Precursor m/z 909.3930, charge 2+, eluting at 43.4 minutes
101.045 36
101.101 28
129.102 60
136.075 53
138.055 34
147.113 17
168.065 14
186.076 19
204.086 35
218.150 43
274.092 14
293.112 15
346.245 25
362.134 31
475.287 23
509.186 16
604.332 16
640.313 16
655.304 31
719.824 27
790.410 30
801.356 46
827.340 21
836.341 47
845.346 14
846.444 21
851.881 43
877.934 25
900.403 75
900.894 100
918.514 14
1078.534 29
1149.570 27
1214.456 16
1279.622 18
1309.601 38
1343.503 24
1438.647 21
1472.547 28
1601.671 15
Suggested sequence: DTYEC[+57.0215]AC[+57.0215]KWEEKAK - 0.99
Modified residues: carbamidomethylation on C5 and carbamidomethylation on C7; Formula: C77H116N20O27S2; Precursor mass error: -2.5 ppm; Bonds covered: 12 of 13; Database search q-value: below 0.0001; Measured neutral mass: 1816.771 Da
Peak identities: 147.113 (y1); 218.150 (y2); 346.245 (y3); 475.287 (y4); 604.332 (y5); 790.410 (y6); 1078.534 (y8); 1149.570 (y9); 1309.601 (y10); 655.304 (y10^2+); 1438.647 (y11); 719.824 (y11^2+); 801.356 (y12^2+); 851.881 (y13^2+); 509.186 (b4); 1214.456 (b9); 1343.503 (b10); 1472.547 (b11); 836.341 (b13^2+); 129.102 (y1-18); 362.134 (b3-18); 827.340 (b13-18^2+); 293.112 (int YE); 136.075 (immonium Y)

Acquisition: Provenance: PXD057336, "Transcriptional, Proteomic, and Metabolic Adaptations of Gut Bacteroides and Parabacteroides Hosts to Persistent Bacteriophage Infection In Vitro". Protease: trypsin. Mass spectrometer Orbitrap Exploris 480, fragmentation HCD.